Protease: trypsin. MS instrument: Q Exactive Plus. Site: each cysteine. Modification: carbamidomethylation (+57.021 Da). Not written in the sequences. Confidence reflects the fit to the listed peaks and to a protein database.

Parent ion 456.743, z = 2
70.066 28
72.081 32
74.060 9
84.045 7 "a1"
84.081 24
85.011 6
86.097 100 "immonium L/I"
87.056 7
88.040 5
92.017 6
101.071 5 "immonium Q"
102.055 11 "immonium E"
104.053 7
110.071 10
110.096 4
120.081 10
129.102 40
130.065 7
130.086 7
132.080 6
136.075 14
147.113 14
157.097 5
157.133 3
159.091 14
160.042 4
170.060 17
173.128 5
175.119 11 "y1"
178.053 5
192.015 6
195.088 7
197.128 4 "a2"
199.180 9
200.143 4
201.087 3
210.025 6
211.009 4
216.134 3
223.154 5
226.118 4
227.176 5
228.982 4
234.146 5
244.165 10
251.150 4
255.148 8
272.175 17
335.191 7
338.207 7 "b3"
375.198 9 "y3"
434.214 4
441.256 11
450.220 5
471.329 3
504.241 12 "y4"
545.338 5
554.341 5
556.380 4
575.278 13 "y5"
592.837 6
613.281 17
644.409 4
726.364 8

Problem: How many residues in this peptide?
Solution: Residues: 8.

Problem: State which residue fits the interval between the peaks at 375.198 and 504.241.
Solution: It works out to 129.043, which fits glutamate (E) (residue mass 129.043).

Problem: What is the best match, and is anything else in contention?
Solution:
  (pyro)-QLLAEAER (0.99)
Apparently also in the isolation window: WIYDTSK, charge 2, m/z 456.73; its peaks: y1 147.113, y2 234.146, y3 335.191, y4 450.220, y5 613.281, y6 726.364